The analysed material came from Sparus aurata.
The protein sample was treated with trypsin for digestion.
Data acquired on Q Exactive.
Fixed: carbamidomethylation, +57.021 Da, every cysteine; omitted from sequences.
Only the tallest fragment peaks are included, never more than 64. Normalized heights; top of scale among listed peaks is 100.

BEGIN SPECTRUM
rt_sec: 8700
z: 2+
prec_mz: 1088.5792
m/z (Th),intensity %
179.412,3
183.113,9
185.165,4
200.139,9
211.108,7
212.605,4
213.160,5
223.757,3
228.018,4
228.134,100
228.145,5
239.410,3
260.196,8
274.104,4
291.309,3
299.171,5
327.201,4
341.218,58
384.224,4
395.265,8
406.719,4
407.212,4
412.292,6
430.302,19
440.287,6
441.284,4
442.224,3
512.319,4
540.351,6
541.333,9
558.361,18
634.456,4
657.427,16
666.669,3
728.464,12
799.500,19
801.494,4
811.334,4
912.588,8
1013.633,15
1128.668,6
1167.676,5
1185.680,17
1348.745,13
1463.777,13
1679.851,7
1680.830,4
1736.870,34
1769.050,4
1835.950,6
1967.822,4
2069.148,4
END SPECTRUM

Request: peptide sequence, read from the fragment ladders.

Given a precursor m/z of 1088.5792 and a charge of 2+, the neutral mass equals 2175.144 Da.

In the y series, reading runs from the C-terminus and begins at water plus a proton (19.018):
y2 260.196: +241.178 = maybe K + L/I; order not shown
y4 430.302: +170.106 = maybe A + V, or G + L/I; order not shown
y5 558.361: +128.059 = Q
y6 657.427: +99.066 = V
y7 728.464: +71.037 = A
y8 799.500: +71.036 = A
y9 912.588: +113.088 = L/I
y10 1013.633: +101.045 = T
y11 1128.668: +115.035 = D
y12 1185.680: +57.012 = G
y13 1348.745: +163.065 = Y
y14 1463.777: +115.032 = D
y16 1679.851: +216.074 = maybe D + T, or E + S; order not shown
y17 1736.870: +57.019 = G
y18 1835.950: +99.080 = V
Remaining mass between the last y ion and MH+: 340.20 = an unresolved gap

b series, N-terminal residue first, counted from a proton (1.007):
b2 228.134: +227.127 = maybe A + R, or L/I + N, or Q + V; order not shown
b3 341.218: +113.084 = L/I
b4 440.287: +99.069 = V

Reading, N- to C-terminus: <227.127>LVG<216.074>DYGDTLAAVQ<170.106><241.178> (unresolved stretches are given as masses). Each L may be isoleucine.

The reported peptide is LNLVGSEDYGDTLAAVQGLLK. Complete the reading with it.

LN weighs 227.127, for the gap of 227.127.
SE weighs 216.075, for the gap of 216.074.
GL weighs 170.106, for the gap of 170.106.
LK weighs 241.179, for the gap of 241.178.
Its calculated mass is 2175.142 Da, and the precursor gives 2175.144.

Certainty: 0.99
Peak labels: int. LV-CO 185.165, a2 200.139, b2-NH3 211.108, int. LV 213.160, b2 228.134, y2 260.196, int. GSE 274.104, int. AVQ 299.171, int. NLV 327.201, b3 341.218, int. NLVG 384.224, y4-H2O 412.292, y4 430.302, b4 440.287, y5-NH3 541.333, y5 558.361, y6 657.427, y7 728.464, y8 799.500, y9 912.588, y10 1013.633, y11 1128.668, y12-H2O 1167.676, y12 1185.680, y13 1348.745, y14 1463.777, y16 1679.851, y17 1736.870, y18 1835.950